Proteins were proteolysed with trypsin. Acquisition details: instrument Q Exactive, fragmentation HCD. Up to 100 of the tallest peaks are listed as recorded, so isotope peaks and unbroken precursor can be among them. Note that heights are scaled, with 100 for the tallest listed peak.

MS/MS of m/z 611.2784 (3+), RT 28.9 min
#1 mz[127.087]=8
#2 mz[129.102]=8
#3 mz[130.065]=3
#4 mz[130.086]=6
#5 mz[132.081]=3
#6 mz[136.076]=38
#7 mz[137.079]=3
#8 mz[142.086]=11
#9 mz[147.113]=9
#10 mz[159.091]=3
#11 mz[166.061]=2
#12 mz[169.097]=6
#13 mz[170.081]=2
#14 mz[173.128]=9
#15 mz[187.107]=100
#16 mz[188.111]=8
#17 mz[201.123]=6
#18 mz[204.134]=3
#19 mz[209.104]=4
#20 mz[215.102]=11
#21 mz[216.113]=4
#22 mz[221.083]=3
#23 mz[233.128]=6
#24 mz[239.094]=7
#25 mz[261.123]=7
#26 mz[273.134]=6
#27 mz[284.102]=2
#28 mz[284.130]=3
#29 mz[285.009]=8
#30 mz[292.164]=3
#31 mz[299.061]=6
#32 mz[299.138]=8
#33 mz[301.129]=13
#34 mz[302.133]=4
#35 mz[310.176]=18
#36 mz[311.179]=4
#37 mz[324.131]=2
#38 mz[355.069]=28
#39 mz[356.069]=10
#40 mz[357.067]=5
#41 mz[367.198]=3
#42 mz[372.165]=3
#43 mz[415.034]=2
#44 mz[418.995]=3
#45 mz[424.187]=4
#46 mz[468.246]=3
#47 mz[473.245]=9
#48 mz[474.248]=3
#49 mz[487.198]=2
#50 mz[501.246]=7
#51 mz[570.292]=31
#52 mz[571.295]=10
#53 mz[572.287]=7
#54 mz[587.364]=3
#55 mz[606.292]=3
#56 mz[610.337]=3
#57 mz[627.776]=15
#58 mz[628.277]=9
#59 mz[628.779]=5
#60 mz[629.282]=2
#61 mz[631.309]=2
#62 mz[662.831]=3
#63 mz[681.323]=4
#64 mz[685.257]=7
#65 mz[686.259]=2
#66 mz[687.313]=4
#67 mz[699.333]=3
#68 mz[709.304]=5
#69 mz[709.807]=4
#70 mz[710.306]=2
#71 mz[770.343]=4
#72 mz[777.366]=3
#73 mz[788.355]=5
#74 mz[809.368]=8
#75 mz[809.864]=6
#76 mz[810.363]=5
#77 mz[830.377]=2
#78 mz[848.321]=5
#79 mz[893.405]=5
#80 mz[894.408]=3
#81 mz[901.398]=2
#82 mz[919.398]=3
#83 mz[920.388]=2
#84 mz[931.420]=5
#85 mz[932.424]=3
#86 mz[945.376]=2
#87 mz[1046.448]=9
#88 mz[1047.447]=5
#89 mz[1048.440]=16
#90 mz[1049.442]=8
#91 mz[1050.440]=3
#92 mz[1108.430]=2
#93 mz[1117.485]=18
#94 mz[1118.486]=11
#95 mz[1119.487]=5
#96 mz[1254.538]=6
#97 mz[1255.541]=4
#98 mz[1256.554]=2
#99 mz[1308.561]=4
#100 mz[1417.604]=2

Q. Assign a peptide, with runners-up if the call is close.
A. DVSIYHADTMEPYYK [confident, 99%]

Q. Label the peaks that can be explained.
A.
129.102	y1-H2O
130.086	y1-NH3
136.076	immonium Y
137.079	immonium Y isotope
147.113	y1
173.128	internal SI-CO
187.107	a2
188.111	a2 isotope
201.123	internal SI
209.104	internal HA
215.102	b2
233.128	internal PY-CO
261.123	internal PY
273.134	internal YH-CO
292.164	y2-H2O
301.129	internal YH
302.133	internal YH isotope
310.176	y2
311.179	y2 isotope
324.131	internal HAD
372.165	internal YHA
424.187	internal PYY
501.246	internal SIYH
570.292	y4
571.295	y4 isotope
627.776	y10²⁺
628.277	y10²⁺ isotope
628.779	y10²⁺ 2nd isotope
629.282	y10²⁺ 3rd isotope
681.323	y5-H2O
699.333	y5
709.304	y11²⁺
709.807	y11²⁺ isotope
710.306	y11²⁺ 2nd isotope
809.368	y13²⁺
809.864	y13²⁺ isotope
810.363	y13²⁺ 2nd isotope
830.377	y6
901.398	b8
931.420	y7
932.424	y7 isotope
1046.448	y8
1047.447	y8 isotope
1117.485	y9
1118.486	y9 isotope
1119.487	y9 2nd isotope
1254.538	y10
1255.541	y10 isotope
1256.554	y10 2nd isotope
1417.604	y11